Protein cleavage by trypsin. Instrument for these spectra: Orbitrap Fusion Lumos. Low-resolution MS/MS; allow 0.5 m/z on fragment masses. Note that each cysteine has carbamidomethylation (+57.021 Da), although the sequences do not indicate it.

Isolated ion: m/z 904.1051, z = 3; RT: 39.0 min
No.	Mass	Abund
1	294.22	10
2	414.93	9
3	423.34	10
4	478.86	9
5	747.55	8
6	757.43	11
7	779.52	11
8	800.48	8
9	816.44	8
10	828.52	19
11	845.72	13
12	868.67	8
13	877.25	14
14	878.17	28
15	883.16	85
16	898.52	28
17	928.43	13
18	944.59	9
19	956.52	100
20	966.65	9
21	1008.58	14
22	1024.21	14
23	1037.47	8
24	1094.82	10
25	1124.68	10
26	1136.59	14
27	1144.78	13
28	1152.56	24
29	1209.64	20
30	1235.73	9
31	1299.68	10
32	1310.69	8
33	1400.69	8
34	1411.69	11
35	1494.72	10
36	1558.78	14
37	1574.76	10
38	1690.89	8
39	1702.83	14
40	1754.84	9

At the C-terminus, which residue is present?
Lysine, K.

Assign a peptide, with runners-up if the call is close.
LREDENAQPVGTTYQKTDAAVEM[Oxidation]K (secure)

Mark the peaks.
294.22 -> y2, 414.93 -> b7++, 423.34 -> y3, 478.86 -> b8++, 757.43 -> b6, 779.52 -> y7, 800.48 -> a7, 828.52 -> b7, 878.17 -> y16++, 898.52 -> p-H2O+++, 956.52 -> b8, 966.65 -> b17++, 1008.58 -> y9, 1024.21 -> b18++, 1124.68 -> a10, 1136.59 -> y10, 1144.78 -> b21++, 1152.56 -> b10, 1209.64 -> b11, 1299.68 -> y11, 1310.69 -> b12, 1400.69 -> y12, 1411.69 -> b13, 1558.78 -> y14, 1574.76 -> b14, 1702.83 -> b15, 1754.84 -> y16

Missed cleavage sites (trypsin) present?
Missed sites: 2, after R2 and K16.

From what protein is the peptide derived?
Drebrin isoform X1 (DBN1, A0ABM5FKS5), residues 150 to 173.